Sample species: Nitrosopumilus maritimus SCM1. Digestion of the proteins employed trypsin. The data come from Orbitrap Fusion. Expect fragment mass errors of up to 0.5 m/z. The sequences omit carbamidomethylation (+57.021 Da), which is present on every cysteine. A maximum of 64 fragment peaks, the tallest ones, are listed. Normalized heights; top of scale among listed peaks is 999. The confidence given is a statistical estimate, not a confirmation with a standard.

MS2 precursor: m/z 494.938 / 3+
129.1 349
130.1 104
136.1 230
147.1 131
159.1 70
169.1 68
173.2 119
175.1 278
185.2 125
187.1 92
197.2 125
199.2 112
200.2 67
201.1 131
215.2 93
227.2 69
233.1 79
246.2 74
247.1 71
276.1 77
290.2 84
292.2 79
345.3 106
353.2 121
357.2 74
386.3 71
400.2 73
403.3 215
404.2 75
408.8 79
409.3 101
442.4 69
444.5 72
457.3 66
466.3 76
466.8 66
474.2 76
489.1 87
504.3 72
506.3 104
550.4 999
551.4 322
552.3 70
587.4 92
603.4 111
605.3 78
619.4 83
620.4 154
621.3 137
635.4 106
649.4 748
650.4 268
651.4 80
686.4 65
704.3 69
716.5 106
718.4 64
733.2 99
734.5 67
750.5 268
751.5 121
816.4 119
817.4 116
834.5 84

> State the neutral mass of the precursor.
Result 1481.792 Da; calc: (m/z − 1.00728) × 3.

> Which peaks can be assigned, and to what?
[(175.1, "y1 +R"), (290.2, "y2 +D"), (403.3, "y3 +L"), (550.4, "y4 +F"), (649.4, "y5 +V"), (750.5, "y6 +T"), (292.2, "b2 +YK"), (506.3, "b4 +VD"), (620.4, "b5 +N"), (834.5, "b7 +LT"), (386.3, "y3-NH3"), (603.4, "b5-NH3"), (816.4, "b7-H2O"), (408.8, "b7-H2O^2+"), (136.1, "Y immonium"), (404.2, "y3 iso1"), (551.4, "y4 iso1"), (650.4, "y5 iso1"), (751.5, "y6 iso1")]

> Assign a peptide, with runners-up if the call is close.
YKVDNLTVFLDR, probability 99%

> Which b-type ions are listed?
b2, b4, b5 and b7.

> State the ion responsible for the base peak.
Ion y4 is the peak at m/z 550.4: the last 4 residues (FLDR), charge 1+.